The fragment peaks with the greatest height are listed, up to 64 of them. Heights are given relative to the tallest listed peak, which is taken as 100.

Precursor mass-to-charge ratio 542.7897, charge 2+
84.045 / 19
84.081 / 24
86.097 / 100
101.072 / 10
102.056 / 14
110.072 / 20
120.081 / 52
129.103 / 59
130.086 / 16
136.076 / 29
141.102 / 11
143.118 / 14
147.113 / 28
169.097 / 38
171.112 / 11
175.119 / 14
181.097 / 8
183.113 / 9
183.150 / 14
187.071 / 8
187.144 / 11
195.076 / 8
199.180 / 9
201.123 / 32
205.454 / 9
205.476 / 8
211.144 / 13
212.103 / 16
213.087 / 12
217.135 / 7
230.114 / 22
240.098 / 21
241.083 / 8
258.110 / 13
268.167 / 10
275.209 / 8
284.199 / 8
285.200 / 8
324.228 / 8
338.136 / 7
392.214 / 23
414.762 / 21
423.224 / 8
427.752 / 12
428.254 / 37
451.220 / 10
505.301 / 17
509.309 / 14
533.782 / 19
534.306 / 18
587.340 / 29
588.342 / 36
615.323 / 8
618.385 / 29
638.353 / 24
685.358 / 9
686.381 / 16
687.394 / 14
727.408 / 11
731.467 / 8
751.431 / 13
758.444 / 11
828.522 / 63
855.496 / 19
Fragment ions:
y1	147.113
y2	275.209
y4	509.309
y5	638.353
y6	751.431
b2	187.071
y1-H2O	129.103
y1-NH3	130.086
a1	102.056
p-H2O^2	533.782
immonium E-H2O	84.045
immonium K-NH3	84.081
immonium L/I	86.097
immonium F	120.081
Best match: EGFLESFKK
Probability correct: 99%
Theoretical neutral mass: 1083.5601 Da
Precursor error: +4.4 ppm
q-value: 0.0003
Protein: Mitochondrial inner membrane protein OXA1L (OXA1L, Q15070)
Protein positions: 359-367
Taxon: Homo sapiens

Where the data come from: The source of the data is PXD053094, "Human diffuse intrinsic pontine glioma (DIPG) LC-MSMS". The sample under study is from Homo sapiens. The protease used was trypsin. Which instrument and fragmentation? Q Exactive HF and HCD.